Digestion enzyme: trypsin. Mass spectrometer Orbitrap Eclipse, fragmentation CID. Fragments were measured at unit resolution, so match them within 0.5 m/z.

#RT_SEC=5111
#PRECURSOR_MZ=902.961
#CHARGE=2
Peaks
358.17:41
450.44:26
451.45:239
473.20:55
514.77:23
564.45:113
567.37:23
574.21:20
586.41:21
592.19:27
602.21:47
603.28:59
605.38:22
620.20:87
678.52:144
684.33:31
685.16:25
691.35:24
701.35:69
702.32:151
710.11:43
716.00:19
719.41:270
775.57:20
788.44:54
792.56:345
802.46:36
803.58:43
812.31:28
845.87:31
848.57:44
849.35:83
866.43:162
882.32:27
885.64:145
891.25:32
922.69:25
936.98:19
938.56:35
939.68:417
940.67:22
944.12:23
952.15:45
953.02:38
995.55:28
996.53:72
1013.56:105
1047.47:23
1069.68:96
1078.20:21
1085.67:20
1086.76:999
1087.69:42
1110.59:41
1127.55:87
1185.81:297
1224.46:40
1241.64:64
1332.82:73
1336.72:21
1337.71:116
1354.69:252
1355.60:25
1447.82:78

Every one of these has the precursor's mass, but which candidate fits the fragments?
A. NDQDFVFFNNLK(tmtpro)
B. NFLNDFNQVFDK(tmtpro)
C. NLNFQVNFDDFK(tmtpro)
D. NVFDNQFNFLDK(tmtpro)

A
b and y ions matched to peaks: 20 for A, 6 for B, 4 for C and 5 for D.

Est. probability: 99%
Ion assignments:
y6 1086.76
y5 939.68
y4 792.56
y7 1185.81
b6 719.41
b11 1354.69
y1 451.45
b7 866.43
b6-17 702.32
y3 678.52
b11-17 1337.71
y2 564.45
b8 1013.56
y6-17 1069.68
b5 620.20
b9 1127.55
b7-17 849.35
y9 1447.82
y8 1332.82
b8-17 996.53
b6-18 701.35
b10 1241.64
b5-17 603.28
b4 473.20
b5-18 602.21
b7-18 848.57
y6 M+1 1087.69
b3 358.17
b9-17 1110.59
b8-18 995.55
y5-17 922.69
b11 M+1 1355.60
a6 691.35
y5 M+1 940.67
b11-18 1336.72
y4-17 775.57